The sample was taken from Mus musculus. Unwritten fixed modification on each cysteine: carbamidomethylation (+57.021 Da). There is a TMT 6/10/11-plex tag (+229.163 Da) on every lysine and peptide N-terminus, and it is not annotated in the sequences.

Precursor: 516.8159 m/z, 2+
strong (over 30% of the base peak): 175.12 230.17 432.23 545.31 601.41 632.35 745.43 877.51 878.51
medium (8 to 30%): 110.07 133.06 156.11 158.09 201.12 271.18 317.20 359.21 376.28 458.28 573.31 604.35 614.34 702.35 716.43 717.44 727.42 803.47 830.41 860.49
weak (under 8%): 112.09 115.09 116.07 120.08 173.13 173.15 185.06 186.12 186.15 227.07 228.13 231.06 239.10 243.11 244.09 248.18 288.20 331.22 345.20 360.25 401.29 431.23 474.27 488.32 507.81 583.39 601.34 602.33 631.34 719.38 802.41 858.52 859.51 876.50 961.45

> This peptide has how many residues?
7 residues in total.

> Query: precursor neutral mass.
1031.617 Da, from (m/z − 1.00728) × 2.

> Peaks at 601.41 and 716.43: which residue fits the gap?
Gap of 115.02 observed, consistent with residue mass 115.03 for asparagine (N) with deamidation.

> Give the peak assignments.
632.35 [b4], 175.12 [y1], 432.23 [b2], 601.41 [y5], 230.17 [intact tag], 545.31 [b3], 745.43 [b5], 614.34 [b4-H2O], 717.44 [a5], 271.18 [y2-NH3], 158.09 [y1-NH3], 727.42 [b5-H2O], 604.35 [a4], 716.43 [y6], 317.20 [b1], 201.12 [int(IS)], 488.32 [y4], 112.09 [imm(R-NH3)], 288.20 [y2], 507.81 [p-H2O++], 858.52 [b6], 173.13 [int(IS-CO)], 401.29 [y3], 583.39 [y5-H2O]

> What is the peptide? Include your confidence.
SN[Deamidated]ISILR - 99%

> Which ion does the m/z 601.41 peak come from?
At m/z 601.41: y5, corresponding to the last 5 residues (ISILR), charge 1+.